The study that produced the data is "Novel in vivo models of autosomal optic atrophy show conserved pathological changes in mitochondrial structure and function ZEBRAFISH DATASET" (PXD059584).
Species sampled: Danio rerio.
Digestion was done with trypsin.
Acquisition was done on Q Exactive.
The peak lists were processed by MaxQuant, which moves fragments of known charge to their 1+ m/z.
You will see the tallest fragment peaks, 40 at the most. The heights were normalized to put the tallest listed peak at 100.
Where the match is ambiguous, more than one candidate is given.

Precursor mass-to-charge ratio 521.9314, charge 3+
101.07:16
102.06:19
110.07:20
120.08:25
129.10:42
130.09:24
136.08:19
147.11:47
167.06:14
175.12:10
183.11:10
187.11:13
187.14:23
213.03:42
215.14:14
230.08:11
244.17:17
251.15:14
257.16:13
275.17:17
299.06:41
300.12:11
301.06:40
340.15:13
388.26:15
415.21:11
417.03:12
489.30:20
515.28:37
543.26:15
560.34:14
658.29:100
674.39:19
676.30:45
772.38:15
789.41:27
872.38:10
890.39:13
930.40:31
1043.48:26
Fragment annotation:
m/z 147.11: y1
m/z 275.17: y2
m/z 388.26: y3
m/z 489.30: y4
m/z 560.34: y5
m/z 674.39: y6
m/z 789.41: y7
m/z 676.30: b5
m/z 890.39: b7
m/z 129.10: y1-H2O
m/z 130.09: y1-NH3
m/z 257.16: y2-H2O
m/z 772.38: y7-NH3
m/z 415.21: b3-H2O
m/z 543.26: b4-H2O
m/z 658.29: b5-H2O
m/z 872.38: b7-H2O
m/z 102.06: a1
m/z 187.14: int. TL-CO
m/z 215.14: int. TL
m/z 230.08: int. DN
m/z 101.07: immonium Q
m/z 120.08: immonium F
Sequence: EFRQDVDNATLQK
Estimated probability: 99%
Other possibilities: n/a
Modifications: none; Elemental formula: C66H106N20O24; Monoisotopic mass: 1562.7689 Da; Precursor mass error: +2.2 ppm; Backbone bonds with an ion: 8 of 12; Order taken from the database: E1-D5